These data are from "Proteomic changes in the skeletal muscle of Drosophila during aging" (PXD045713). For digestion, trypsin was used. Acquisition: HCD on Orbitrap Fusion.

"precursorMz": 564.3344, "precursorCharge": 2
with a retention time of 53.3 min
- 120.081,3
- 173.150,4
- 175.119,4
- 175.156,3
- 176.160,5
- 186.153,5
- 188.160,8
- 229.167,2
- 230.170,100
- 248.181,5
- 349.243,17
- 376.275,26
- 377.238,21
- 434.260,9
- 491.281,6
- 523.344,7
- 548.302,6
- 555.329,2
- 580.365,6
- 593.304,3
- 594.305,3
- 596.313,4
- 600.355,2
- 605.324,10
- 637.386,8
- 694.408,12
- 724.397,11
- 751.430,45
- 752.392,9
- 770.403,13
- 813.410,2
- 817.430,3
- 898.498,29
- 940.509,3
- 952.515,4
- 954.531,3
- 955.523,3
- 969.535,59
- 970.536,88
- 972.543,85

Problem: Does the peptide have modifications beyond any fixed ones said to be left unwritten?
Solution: Yes. The peptide carries the following: a TMT 6/10/11-plex tag on the N-terminus and a TMT 6/10/11-plex tag on K7.

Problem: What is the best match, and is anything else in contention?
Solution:
#1 [+229.1629]-FGGGGFK[+229.1629], very high, 99%

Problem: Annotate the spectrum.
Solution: y1 +K[+229.1629] = 376.275, y2 +F = 523.344, y3 +G = 580.365, y4 +G = 637.386, y5 +G = 694.408, y6 +G = 751.430, b1 +[+229.1629]-F = 377.238, b2 +G = 434.260, b3 +G = 491.281, b4 +G = 548.302, b5 +G = 605.324, b6 +F = 752.392, a1 = 349.243, a6 = 724.397, prec-H2O²⁺ = 555.329, immonium F = 120.081, cleaved tag = 230.170

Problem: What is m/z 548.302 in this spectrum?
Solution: It is b4 at m/z 548.302: the first 4 residues (FGGG), charge 1+.

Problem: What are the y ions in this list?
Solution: y1, y2, y3, y4, y5 and y6.

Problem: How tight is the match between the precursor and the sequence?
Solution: m/z (calc) = 564.3343; error = +0.2 ppm.

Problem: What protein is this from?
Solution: ATP-dependent RNA helicase p62 (Rm62, P19109), residues 687 to 693.